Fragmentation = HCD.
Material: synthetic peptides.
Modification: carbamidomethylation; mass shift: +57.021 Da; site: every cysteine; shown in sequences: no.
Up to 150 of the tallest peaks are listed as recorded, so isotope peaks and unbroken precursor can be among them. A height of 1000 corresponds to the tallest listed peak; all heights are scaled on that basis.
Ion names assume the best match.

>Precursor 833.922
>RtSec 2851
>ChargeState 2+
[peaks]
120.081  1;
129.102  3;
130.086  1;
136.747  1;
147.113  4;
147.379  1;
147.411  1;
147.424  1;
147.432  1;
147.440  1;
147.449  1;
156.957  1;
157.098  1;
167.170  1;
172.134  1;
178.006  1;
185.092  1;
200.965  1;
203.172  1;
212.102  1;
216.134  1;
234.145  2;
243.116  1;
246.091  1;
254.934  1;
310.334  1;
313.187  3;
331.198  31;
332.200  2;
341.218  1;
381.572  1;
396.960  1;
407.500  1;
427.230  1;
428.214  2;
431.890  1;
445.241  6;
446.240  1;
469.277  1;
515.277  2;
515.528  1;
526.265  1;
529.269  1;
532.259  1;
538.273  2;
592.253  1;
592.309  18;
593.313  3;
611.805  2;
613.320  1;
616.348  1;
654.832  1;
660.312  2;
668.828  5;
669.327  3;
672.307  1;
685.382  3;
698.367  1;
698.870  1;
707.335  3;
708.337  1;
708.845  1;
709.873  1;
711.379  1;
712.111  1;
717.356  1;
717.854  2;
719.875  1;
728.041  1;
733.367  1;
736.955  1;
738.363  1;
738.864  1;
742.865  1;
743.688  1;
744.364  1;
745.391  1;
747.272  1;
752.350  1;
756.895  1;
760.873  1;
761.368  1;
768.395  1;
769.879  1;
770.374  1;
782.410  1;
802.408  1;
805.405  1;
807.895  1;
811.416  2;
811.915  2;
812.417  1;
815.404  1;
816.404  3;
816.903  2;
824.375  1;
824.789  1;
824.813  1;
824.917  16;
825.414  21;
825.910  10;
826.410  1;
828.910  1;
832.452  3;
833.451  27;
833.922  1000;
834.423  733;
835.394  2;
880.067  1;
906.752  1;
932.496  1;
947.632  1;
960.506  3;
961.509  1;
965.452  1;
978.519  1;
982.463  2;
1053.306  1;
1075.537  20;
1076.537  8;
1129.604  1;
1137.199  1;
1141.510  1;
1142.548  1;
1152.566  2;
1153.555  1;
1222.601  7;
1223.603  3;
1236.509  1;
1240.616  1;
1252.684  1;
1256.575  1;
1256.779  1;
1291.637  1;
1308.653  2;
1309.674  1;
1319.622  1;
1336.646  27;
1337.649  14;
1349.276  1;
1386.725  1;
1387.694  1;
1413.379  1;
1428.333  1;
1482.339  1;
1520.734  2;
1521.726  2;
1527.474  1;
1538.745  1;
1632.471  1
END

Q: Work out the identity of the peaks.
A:
147.113	y1 +K
234.145	y2 +S
331.198	y3 +P
445.241	y4 +N
592.309	y5 +F
707.335	y6 +D
982.463	y8 +FQ
1152.566	y10 +GL
654.832	y11^2+ +R
711.379	y12^2+ +L
768.395	y13^2+ +N
246.091	b2 +MN
515.277	b4 +LR
685.382	b6 +GL
960.506	b8 +FQ
1075.537	b9 +D
538.273	b9^2+
1222.601	b10 +F
611.805	b10^2+
1336.646	b11 +N
668.828	b11^2+
717.356	b12^2+ +P
1520.734	b13 +S
760.873	b13^2+
129.102	y1-H2O
130.086	y1-NH3
216.134	y2-H2O
313.187	y3-H2O
427.230	y4-H2O
428.214	y4-NH3
1291.637	y11-NH3
529.269	b9-H2O^2+
1319.622	b11-NH3
660.312	b11-NH3^2+
752.350	b13-NH3^2+
1308.653	a11
824.917	precursor-H2O^2+
825.414	precursor-NH3^2+
833.922	precursor^2+
157.098	PS-CO internal
185.092	PS internal
212.102	NP internal
446.240	GLFQ internal
120.081	imm F
332.200	y3 iso1
593.313	y5 iso1
669.327	b11^2+ iso1
708.337	y6 iso1
717.854	b12^2+ iso1
761.368	b13^2+ iso1
825.910	precursor-NH3^2+ iso1
826.410	precursor-NH3^2+ iso2
834.423	precursor^2+ iso1
961.509	b8 iso1
1076.537	b9 iso1
1223.603	b10 iso1
1337.649	b11 iso1
1521.726	b13 iso1

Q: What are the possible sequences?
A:
#1 MNLRGLFQDFNPSK	0.99

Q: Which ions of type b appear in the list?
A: b2, b4, b6, b8, b9, b10, b11, b12 and b13.

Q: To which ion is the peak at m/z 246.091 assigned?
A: m/z 246.091 is assigned as b2, that is, the first 2 residues (MN), charge 1+.

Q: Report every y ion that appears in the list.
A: y1, y2, y3, y4, y5, y6, y8, y10, y11, y12 and y13.